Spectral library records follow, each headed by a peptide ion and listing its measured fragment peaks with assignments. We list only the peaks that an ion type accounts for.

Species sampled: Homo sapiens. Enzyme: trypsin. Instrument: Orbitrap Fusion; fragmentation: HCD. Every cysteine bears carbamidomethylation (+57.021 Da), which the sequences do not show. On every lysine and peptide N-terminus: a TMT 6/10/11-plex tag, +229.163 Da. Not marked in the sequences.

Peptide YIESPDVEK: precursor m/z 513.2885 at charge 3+
(934.4678, 47.9) b6
(722.3909, 54.9) b4
(719.4122, 35.5) y4
(704.3771, 17.6) b4-H2O
(694.3955, 19.5) a4
(635.3589, 78.9) b3
(607.3677, 16.4) a3
(604.3845, 33.1) y3
(505.3185, 100.0) y2
(487.3047, 16.3) y2-H2O
(478.3226, 11.2) a2
(393.2328, 61.8) b1
(376.2751, 83.6) y1
(365.2371, 18.6) a1
(300.1182, 10.5) int SPD
(230.1697, 95.3) intact tag
(136.0755, 13.2) immonium Y
Posterior probability: 99%

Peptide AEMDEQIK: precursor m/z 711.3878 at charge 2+
(1121.5741, 9.5) y7
(1046.4949, 15.9) b7
(1018.4995, 6.2) a7
(992.5218, 12.0) y6
(933.4152, 37.8) b6
(905.4241, 13.4) a6
(861.4858, 9.6) y5
(805.3575, 26.3) b5
(746.4570, 22.0) y4
(728.4441, 5.0) y4-H2O
(702.8846, 4.4) prec-H2O 2+ M+1
(702.3834, 4.3) prec-H2O 2+
(676.3162, 47.9) b4
(617.4188, 14.4) y3
(600.3923, 5.4) y3-NH3
(561.2874, 10.2) b3
(533.2910, 4.7) a3
(489.3575, 16.0) y2
(430.2488, 32.5) b2
(402.2524, 11.3) a2
(376.2740, 46.3) y1
(301.2066, 25.5) b1
(273.2125, 17.1) a1
(245.0749, 4.4) int DE
(230.1694, 100.0) intact tag
Posterior probability: 99%

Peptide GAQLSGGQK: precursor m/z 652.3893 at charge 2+
(1017.5842, 6.6) y8
(929.5098, 9.0) b8 M+1
(928.5059, 8.6) b8
(818.4934, 12.1) y6
(800.4468, 4.5) b7
(743.4323, 5.6) b6
(705.4083, 25.4) y5
(686.4017, 8.0) b5
(643.3763, 6.8) prec-H2O 2+
(618.3757, 13.7) y4
(600.3618, 10.6) y4-H2O
(599.3708, 16.5) b4
(571.3760, 10.3) a4
(561.3544, 8.1) y3
(504.3395, 4.2) y2
(486.2843, 37.4) b3
(458.2857, 20.0) a3
(376.2749, 42.9) y1
(358.2273, 14.7) b2
(330.2335, 9.1) a2
(287.1910, 12.5) b1
(258.1431, 4.4) int LSG
(230.1695, 100.0) intact tag
Posterior probability: 99%

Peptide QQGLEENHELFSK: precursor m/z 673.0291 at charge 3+
(1028.5184, 89.1) b7
(1011.4915, 12.4) b7-NH3
(1000.5256, 11.0) a7
(914.4733, 52.0) b6
(886.4852, 9.7) a6
(852.5028, 34.0) y5
(834.4854, 10.0) y5-H2O
(785.4352, 46.2) b5
(723.4603, 78.2) y4
(656.3937, 36.4) b4
(647.8157, 29.3) b9 2+
(639.3060, 11.0) b9-NH3 2+
(628.3955, 15.3) a4
(610.3753, 82.0) y3
(583.2943, 22.8) b8 2+
(574.7791, 13.6) b8-NH3 2+
(543.3096, 30.2) b3
(495.2834, 7.9) y6 2+
(486.2830, 21.0) b2
(463.3075, 59.0) y2
(381.1501, 6.7) int ENH
(376.2752, 73.0) y1
(358.2288, 28.5) b1
(267.1084, 15.8) int HE
(252.1083, 11.0) int NH
(249.0965, 7.7) int HE-H2O
(239.1137, 7.6) int HE-CO
(230.1697, 100.0) intact tag
(224.1139, 10.0) int NH-CO
Posterior probability: 99%

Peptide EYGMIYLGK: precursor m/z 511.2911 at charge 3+
(986.4772, 4.1) b6
(958.4827, 2.4) a6
(823.4207, 29.9) b5
(795.4258, 9.4) a5
(710.3330, 70.0) b4
(682.3412, 27.3) a4
(579.2957, 50.5) b3
(551.2964, 2.5) a3
(546.3799, 34.6) y3
(522.2745, 6.6) b2
(433.2957, 98.2) y2
(376.2748, 28.0) y1
(359.2107, 8.4) b1
(331.2167, 3.1) a1
(230.1697, 26.5) intact tag
(136.0752, 100.0) immonium Y
Posterior probability: 99%